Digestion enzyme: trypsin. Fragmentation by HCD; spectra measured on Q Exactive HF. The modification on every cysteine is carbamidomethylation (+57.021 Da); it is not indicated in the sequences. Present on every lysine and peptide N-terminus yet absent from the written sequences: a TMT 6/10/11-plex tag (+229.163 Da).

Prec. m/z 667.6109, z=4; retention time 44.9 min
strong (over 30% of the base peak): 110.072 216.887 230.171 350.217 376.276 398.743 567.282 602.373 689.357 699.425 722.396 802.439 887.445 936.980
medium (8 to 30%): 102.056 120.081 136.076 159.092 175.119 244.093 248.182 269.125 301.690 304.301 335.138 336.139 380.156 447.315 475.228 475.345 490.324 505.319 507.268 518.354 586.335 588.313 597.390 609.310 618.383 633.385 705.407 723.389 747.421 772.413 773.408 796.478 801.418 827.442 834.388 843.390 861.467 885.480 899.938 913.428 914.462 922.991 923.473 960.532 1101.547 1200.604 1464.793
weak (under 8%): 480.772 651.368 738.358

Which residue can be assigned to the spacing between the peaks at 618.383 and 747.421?
It works out to 129.038, which fits glutamate (E) (residue mass 129.043).

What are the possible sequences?
FIQENVFTAANHNGVPPPEK 90%

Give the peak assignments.
102.056 -> immonium E | 110.072 -> immonium H | 120.081 -> immonium F | 230.171 -> tag ion | 244.093 -> int EN | 301.690 -> y(3)^2+ | 350.217 -> y(4)^2+ | 376.276 -> y(1) | 398.743 -> y(5)^2+ | 490.324 -> b(2) | 505.319 -> y(2) | 602.373 -> y(3) | 618.383 -> b(3) | 699.425 -> y(4) | 747.421 -> b(4) | 772.413 -> y(13)-NH3^2+ | 796.478 -> y(5) | 801.418 -> b(12)^2+ | 861.467 -> b(5) | 960.532 -> b(6)

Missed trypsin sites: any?
None.

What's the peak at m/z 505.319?
The signal at m/z 505.319 corresponds to y(2), namely the last 2 residues (EK), charge 1+.

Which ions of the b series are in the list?
b2, b3, b4, b5, b6 and b12.